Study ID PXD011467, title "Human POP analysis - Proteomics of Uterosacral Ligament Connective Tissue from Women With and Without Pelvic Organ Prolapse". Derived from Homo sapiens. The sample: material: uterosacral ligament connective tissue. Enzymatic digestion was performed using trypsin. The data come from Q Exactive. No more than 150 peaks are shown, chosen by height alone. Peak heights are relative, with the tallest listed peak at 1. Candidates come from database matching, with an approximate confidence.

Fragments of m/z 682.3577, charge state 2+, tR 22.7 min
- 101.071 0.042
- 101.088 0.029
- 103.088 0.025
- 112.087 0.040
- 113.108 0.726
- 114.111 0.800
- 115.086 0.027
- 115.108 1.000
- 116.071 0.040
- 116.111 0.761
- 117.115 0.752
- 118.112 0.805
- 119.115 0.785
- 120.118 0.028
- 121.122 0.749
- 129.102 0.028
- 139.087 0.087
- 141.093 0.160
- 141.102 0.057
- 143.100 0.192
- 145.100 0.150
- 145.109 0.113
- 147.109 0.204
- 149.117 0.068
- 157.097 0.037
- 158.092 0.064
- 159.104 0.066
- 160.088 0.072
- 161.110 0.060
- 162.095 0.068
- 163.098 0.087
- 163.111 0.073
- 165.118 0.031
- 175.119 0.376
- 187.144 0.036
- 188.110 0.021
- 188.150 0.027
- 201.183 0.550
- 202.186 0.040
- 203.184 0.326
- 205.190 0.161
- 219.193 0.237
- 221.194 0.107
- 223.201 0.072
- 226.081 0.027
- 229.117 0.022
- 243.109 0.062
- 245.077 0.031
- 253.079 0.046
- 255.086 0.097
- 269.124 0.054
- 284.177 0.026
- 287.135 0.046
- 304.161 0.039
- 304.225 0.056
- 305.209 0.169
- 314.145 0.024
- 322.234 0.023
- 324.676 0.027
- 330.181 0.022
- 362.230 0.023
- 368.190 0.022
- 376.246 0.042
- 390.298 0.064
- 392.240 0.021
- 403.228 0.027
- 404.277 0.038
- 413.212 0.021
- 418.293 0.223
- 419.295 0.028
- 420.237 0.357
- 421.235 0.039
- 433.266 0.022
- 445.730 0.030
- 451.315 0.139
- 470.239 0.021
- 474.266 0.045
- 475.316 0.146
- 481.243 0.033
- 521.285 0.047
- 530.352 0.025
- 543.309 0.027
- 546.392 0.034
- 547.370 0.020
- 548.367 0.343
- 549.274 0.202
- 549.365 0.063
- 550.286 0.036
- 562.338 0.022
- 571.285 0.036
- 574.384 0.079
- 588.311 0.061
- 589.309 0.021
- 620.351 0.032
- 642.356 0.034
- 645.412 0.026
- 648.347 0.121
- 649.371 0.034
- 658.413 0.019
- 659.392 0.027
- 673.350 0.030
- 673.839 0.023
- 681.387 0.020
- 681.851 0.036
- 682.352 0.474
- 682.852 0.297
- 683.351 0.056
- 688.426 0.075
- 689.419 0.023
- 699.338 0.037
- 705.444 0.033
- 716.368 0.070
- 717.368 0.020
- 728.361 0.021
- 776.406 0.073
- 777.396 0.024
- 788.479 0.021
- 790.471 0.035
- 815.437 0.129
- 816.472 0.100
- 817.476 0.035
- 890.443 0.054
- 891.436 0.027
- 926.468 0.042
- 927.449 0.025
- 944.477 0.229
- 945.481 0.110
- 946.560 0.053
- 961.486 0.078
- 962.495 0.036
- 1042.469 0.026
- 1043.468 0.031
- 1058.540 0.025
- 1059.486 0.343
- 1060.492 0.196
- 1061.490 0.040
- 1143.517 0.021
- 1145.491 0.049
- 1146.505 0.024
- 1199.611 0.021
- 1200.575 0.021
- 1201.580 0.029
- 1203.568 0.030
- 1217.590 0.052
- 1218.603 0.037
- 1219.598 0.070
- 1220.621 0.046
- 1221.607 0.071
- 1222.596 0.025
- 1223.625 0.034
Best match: [iTRAQ8plex]-DEVQNAVQ[Deamidated]R
Match confidence: very strong
Not ruled out: -
Modified residues: an iTRAQ 8-plex tag on the N-terminus and deamidation on Q8
Calculated mass: 1362.7046 Da
Cleavages seen: 8 of 8
Source protein: Collagen alpha-3(VI) chain (COL6A3, P12111)
Measured neutral mass: 1362.701 Da
Annotated peaks: 115.108: tag reporter; 118.112: tag reporter; 114.111: tag reporter; 119.115: tag reporter; 116.111: tag reporter; 117.115: tag reporter; 121.122: tag reporter; 113.108: tag reporter; 175.119: y1; 420.237: b1; 944.477: y8; 549.274: b2; 815.437: y7; 648.347: b3; 945.481: y8 M+1; 961.486: b6; 776.406: b4; 716.368: y6; 158.092: y1-NH3; 588.311: y5; 890.443: b5; 521.285: a2; 287.135: y2-NH3; 474.266: y4; 926.468: y8-H2O; 101.071: Imm-Q; 112.087: Imm-R-NH3; 304.161: y2; 699.338: y6-NH3; 962.495: b6 M+1; 571.285: y5-NH3; 620.351: a3; 673.350: prec-H2O^2; 120.118: tag reporter; 403.228: y3; 927.449: y8-NH3; 314.145: int QNA; 673.839: prec-NH3^2; 413.212: int VQNA; 392.240: a1; 589.309: y5 M+1; 717.368: y6 M+1